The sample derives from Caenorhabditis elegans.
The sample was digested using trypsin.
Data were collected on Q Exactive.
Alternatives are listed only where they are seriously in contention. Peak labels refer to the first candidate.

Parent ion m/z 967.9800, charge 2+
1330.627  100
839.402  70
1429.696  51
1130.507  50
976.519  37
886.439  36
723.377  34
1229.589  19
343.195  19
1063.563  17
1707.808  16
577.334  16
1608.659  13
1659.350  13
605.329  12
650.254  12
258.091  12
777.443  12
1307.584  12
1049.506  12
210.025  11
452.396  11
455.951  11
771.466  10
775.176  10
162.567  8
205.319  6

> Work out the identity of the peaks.
y7	723.377
y8	886.439
y10	1130.507
y11	1229.589
y12	1330.627
y13	1429.696
y15	1707.808
b3	343.195
b5	605.329
b9	1049.506
a5	577.334

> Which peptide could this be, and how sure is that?
KVDYVTVEDYGSSIFGR
Estimated confidence: 99%

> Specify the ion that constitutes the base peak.
The identity of the m/z 1330.627 peak is y12: the last 12 residues (TVEDYGSSIFGR), charge 1+.